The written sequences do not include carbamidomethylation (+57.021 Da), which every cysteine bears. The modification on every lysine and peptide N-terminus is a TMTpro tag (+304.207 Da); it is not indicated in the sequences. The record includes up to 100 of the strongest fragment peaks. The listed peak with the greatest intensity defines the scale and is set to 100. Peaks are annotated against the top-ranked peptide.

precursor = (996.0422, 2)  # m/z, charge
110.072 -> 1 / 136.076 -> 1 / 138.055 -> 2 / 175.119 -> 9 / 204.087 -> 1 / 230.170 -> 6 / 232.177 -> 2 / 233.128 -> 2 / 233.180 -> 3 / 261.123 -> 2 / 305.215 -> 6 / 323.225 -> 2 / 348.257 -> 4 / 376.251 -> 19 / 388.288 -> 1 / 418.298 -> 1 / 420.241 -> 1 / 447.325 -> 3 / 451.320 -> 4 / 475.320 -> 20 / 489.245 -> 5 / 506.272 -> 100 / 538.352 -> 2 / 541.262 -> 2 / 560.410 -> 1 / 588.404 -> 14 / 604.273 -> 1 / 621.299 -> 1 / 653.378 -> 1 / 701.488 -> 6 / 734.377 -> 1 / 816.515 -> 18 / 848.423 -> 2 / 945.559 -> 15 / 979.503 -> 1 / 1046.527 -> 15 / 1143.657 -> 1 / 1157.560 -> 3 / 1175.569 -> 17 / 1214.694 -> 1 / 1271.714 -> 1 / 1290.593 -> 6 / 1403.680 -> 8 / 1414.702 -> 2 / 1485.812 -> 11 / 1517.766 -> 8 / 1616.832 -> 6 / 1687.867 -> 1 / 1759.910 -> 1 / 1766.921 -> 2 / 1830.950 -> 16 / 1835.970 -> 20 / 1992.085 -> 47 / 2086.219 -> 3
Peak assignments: 175.12 y1 +R | 506.27 y4 +PYA | 621.30 y5 +D | 848.42 y8 +AGV | 1046.53 y10 +PT | 1175.57 y11 +E | 1290.59 y12 +D | 1403.68 y13 +L | 376.25 b1 +A | 475.32 b2 +V | 588.40 b3 +I | 701.49 b4 +L | 816.52 b5 +D | 945.56 b6 +E | 1143.66 b8 +PT | 1214.69 b9 +A | 1271.71 b10 +G | 1485.81 b12 +VD | 489.25 y4-NH3 | 604.27 y5-NH3 | 1157.56 y11-H2O | 348.26 a1 | 447.33 a2 | 560.41 a3 | 233.13 int PY-CO | 261.12 int PY | 541.26 int PTAGVD | 136.08 imm Y | 305.22 intact tag
First choice: AVILDEPTAGVDPYAR - near certain, 99%
PTMs: only the fixed ones | Explained intensity: 68% | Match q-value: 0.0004 | Protein: ATP-binding cassette sub-family A member 2 (ABCA2, A0A9F2N5A9) | Measured neutral mass: 1990.070 Da

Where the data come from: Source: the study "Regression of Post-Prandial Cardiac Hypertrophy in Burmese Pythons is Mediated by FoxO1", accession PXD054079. The sample material stems from Python bivittatus. Experimental condition: material: heart ventricle tissue; mixed: pooled feeding timepoints (TMT multiplex). Peptides were generated by digestion with trypsin. The measurements were made on Q Exactive HF-X. Peaks come from MaxQuant's processed lists, in which most multiply charged fragments are given as 1+.